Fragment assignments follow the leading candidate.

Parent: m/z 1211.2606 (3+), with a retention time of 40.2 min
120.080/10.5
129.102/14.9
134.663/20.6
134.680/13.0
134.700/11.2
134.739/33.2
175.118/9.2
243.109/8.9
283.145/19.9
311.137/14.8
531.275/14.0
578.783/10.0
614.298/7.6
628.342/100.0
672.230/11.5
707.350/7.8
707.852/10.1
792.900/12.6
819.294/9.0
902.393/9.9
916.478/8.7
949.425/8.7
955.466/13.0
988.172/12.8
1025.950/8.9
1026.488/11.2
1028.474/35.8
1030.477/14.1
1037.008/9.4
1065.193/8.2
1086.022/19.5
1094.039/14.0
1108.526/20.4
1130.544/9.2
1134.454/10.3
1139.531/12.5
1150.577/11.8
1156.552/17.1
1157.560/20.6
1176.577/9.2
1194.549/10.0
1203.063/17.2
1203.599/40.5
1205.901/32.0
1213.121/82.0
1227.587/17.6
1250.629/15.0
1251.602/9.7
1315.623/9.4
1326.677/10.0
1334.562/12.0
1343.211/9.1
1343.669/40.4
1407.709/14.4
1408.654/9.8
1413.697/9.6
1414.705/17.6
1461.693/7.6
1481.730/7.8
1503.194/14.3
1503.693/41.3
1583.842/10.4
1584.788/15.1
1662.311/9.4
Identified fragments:
* 120.08 = imm(F)
* 175.12 = y(1)+
* 243.11 = internal-NGA
* 283.15 = a(2)+
* 311.14 = b(2)+
* 531.28 = y(4)+
* 578.78 = y(10)++
* 614.30 = y(11)++
* 628.34 = y(5)+
* 672.23 = b(5)+
* 707.35 = y(13)++
* 707.85 = y(13)++ iso1
* 819.29 = b(6)+
* 1028.47 = y(9)+
* 1139.53 = y(10)-NH3+
* 1156.55 = y(10)+
* 1157.56 = y(10)+ iso1
* 1194.55 = b(22)-NH3++
* 1203.06 = b(22)++
* 1227.59 = y(11)+
* 1326.68 = y(12)+
* 1413.70 = y(13)+
* 1583.84 = y(15)+
Ranking:
1. YFMDDFKGESILNNGAFVGISVAKGNNDPINER, 0.90
Matched intensity: 36% | Bonds covered: 12 of 32 | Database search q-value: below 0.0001 | Organism: Cellulophaga lytica | Observed mass: 3630.760 Da

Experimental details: The study's record names Cellulophaga lytica and Pseudosulfitobacter pseudonitzschiae. Sample details: material: cells from agar colonies; medium: RMAR agar (1.2% agar). The peptides come from proteins digested with trypsin. MS instrument: Orbitrap Exploris 480 | fragmentation: HCD.